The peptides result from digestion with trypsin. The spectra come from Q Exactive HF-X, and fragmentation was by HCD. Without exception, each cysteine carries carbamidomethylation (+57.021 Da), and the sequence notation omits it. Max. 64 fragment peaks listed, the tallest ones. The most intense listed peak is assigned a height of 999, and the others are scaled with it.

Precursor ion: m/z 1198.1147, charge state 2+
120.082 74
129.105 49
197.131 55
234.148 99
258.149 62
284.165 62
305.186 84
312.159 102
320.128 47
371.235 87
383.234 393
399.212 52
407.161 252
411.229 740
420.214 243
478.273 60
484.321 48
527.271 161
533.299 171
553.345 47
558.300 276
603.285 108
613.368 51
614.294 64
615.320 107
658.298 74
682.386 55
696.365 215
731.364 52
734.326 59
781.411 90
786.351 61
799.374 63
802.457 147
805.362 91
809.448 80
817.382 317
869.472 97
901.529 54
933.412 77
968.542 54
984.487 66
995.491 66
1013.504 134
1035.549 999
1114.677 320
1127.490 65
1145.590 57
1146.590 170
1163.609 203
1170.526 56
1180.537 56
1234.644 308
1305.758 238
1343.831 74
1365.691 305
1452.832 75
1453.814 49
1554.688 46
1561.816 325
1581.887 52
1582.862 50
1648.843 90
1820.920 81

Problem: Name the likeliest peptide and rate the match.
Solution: QSLVFGDSPVMAQPELYIDASK, very strong

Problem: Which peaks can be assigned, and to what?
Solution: 234.148 = y2; 305.186 = y3; 420.214 = y4; 533.299 = y5; 696.365 = y6; 809.448 = y7; 1035.549 = y9; 1163.609 = y10; 1234.644 = y11; 1365.691 = y12; 1561.816 = y14; 781.411 = y14++; 1648.843 = y15; 984.487 = y18++; 129.105 = y1-H2O; 1145.590 = y10-H2O; 1146.590 = y10-NH3; 312.159 = b3-NH3; 411.229 = b4-NH3; 558.300 = b5-NH3; 615.320 = b6-NH3; 817.382 = b8-NH3; 1013.504 = b10-NH3; 197.131 = internal PV; 284.165 = internal SPV; 320.128 = internal FGD; 399.212 = internal PVMA; 407.161 = internal FGDS; 527.271 = internal PVMAQ; 120.082 = immonium F

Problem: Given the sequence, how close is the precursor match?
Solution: The calculated m/z is 1198.0961, so the error is +15.5 ppm.

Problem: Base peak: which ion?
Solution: m/z 1035.549: y9, the last 9 residues (PELYIDASK), charge 1+.

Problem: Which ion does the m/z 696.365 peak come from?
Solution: Assignment for m/z 696.365: y6, i.e. the last 6 residues (YIDASK), charge 1+.

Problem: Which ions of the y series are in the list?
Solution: y2, y3, y4, y5, y6, y7, y9, y10, y11, y12, y14, y15 and y18.